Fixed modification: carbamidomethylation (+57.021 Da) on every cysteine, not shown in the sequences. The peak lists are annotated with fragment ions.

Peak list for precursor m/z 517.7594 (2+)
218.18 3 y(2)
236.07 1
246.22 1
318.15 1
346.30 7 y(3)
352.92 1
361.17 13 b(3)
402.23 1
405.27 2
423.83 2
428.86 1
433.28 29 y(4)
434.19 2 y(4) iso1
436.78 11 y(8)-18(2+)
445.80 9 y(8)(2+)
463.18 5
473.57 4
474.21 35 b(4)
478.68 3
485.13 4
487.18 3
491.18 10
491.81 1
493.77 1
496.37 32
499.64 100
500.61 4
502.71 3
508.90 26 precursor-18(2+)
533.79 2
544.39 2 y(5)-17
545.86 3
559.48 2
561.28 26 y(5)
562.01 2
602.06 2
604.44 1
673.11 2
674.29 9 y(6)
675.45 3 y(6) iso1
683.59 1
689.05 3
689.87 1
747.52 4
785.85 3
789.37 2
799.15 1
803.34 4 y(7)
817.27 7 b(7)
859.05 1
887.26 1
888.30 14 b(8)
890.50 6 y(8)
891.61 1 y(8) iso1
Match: (+43.01)-TSEIQSQAK
Est. probability: 0.90
Modifications: carbamylation on the N-terminus | Calculated mass: 1033.5040 Da | Error: +0.2 ppm | Source protein: Apolipoprotein A-II (Apoa2, P09813) | Position in protein: 54-62 | Measured neutral mass: 1033.504 Da

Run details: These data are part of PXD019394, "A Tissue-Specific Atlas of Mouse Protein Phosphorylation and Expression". Sample species: Mus musculus. Recorded for this sample: run type: fraction series; material: testis; extract: phosphopeptides, SCX-IMAC enrichment; fraction: 3. Digest: trypsin. Tandem mass spectra were obtained on LTQ Orbitrap by means of CID fragmentation. Fragments were measured at unit resolution, so match them within 0.5 m/z.